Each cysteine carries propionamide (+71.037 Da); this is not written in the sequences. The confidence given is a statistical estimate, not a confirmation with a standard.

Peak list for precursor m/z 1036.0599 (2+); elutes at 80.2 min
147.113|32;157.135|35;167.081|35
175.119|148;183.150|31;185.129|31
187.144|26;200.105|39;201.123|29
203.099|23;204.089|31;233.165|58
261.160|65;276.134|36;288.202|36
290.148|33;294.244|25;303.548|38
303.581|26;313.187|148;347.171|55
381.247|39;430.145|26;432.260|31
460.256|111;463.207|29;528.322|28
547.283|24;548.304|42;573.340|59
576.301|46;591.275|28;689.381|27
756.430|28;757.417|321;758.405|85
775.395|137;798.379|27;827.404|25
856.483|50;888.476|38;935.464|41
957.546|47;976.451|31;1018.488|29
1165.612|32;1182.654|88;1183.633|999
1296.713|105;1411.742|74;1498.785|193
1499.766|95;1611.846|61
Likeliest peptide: IAQFLSDIPETVPLSAVN[+0.9840]R
Posterior probability: 0.98
Modifications: deamidation on N18
Theoretical neutral mass: 2070.0997 Da
Mass error: +2.7 ppm
Matched intensity: 74%
Bonds covered: 14 of 18
Protein match: Acetyl-CoA acyltransferase 1 (ACAA1, Q3ZC41)
Residues: 103-121
Precursor neutral mass: 2070.105 Da
Order not fixed by the main ion series: I1-A2, S6-D7, P9-E10, A16-V17
Labelled peaks: {"a2": 157.135, "y1": 175.119, "b2": 185.129, "internal AQ": 200.105, "internal LS": 201.123, "internal FL-28": 233.165, "internal FL": 261.160, "internal QF": 276.134, "y2": 290.148, "b3": 313.187, "internal AQF": 347.171, "a4": 432.260, "b4": 460.256, "y5": 547.283, "b5": 573.340, "y7": 757.417, "b7": 775.395, "y8": 856.483, "b8": 888.476, "y9": 957.546, "y11-18": 1165.612, "y11": 1183.633, "y12": 1296.713, "b13": 1411.742, "y14": 1498.785, "b15": 1611.846}

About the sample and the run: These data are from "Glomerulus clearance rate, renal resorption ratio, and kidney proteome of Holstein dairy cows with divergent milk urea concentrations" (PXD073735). Source organism: Bos taurus. Sample conditions: strain: German Holstein; material: kidney cortex and medulla; medium: total mixed ration, 15% crude protein. Enzyme: trypsin. Which instrument? Q Exactive HF.